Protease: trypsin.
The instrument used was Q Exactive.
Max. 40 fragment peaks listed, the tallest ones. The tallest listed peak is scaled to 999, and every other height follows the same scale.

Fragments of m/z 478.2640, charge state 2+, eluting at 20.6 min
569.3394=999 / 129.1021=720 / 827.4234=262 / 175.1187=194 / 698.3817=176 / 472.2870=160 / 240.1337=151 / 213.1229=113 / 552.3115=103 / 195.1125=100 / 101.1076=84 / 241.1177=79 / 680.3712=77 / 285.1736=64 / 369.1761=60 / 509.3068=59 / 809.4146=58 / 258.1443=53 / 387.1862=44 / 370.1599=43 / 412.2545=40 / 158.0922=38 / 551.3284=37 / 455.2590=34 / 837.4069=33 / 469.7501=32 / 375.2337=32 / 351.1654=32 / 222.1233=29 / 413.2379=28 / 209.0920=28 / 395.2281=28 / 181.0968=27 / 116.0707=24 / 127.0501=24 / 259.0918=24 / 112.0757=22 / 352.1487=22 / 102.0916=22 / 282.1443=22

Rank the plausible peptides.
KEEPPSLR
Chance of being right: 99%
Also possible: none close

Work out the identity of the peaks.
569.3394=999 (y(5)) / 129.1021=720 (?) / 827.4234=262 (y(7)) / 175.1187=194 (y(1)) / 698.3817=176 (y(6)) / 472.2870=160 (y(4)) / 240.1337=151 (b(2)-H2O) / 213.1229=113 (?) / 552.3115=103 (y(5)-NH3) / 195.1125=100 (int(PP)) / 101.1076=84 (a(1)) / 241.1177=79 (b(2)-NH3) / 680.3712=77 (y(6)-H2O) / 285.1736=64 (y(5)²⁺) / 369.1761=60 (b(3)-H2O) / 509.3068=59 (?) / 809.4146=58 (y(7)-H2O) / 258.1443=53 (b(2)) / 387.1862=44 (b(3)) / 370.1599=43 (b(3)-NH3) / 412.2545=40 (?) / 158.0922=38 (y(1)-NH3) / 551.3284=37 (y(5)-H2O) / 455.2590=34 (y(4)-NH3) / 837.4069=33 (?) / 469.7501=32 (p-NH3²⁺) / 375.2337=32 (y(3)) / 351.1654=32 (?) / 222.1233=29 (?) / 413.2379=28 (?) / 209.0920=28 (?) / 395.2281=28 (int(PPSL)) / 181.0968=27 (?) / 116.0707=24 (?) / 127.0501=24 (?) / 259.0918=24 (int(EE)) / 112.0757=22 (?) / 352.1487=22 (?) / 102.0916=22 (?) / 282.1443=22 (b(5)-H2O²⁺)